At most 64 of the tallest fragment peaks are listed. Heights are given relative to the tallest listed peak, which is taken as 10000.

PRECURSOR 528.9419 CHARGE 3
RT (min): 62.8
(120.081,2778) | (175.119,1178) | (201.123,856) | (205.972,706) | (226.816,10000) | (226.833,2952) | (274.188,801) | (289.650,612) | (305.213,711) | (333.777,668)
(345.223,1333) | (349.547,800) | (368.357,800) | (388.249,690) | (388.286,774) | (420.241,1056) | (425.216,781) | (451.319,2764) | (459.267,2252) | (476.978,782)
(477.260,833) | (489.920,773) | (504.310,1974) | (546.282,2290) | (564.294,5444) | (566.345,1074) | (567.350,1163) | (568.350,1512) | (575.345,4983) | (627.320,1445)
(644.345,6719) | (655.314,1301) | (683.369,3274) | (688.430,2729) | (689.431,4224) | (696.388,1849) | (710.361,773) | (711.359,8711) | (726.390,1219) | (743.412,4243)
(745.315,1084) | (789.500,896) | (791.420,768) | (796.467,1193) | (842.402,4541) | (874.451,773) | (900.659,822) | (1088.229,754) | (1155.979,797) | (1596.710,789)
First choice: (tmtpro)-DGSFMVNANGLR (prob. 0.99)
PTMs: a TMTpro tag on the N-terminus
Calculated monoisotopic mass: 1583.8051 Da
Intensity explained: 48%
Bonds covered: 9 of 11
Protein match: Lipoprotein (Bd0415, Q6MQP5)
Organism: Bdellovibrio bacteriovorus
Neutral mass: 1583.804 Da
Residues whose order the peaks leave open: N7-A8, G10-L11
Ions assigned:
| m/z | ion |
|---|---|
| 120.081 | immonium F |
| 175.119 | y1 |
| 305.213 | cleaved tag |
| 345.223 | y3 |
| 420.241 | b1 |
| 459.267 | y4 |
| 477.260 | b2 |
| 546.282 | b3-H2O |
| 564.294 | b3 |
| 627.320 | y6-NH3 |
| 644.345 | y6 |
| 683.369 | a4 |
| 711.359 | b4 |
| 726.390 | y7-NH3 |
| 743.412 | y7 |
| 842.402 | b5 |
| 874.451 | y8 |

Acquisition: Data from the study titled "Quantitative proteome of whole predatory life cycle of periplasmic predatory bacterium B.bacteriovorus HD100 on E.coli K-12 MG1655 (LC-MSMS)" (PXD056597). Species of origin: Bdellovibrio bacteriovorus HD100. Conditions of this sample: strain: HD100 and K-12 MG1655; material: cell pellet; genotype: wild type; medium: Ca/HEPES buffer. The peptides result from digestion with trypsin. Instrument used: Orbitrap Fusion Lumos.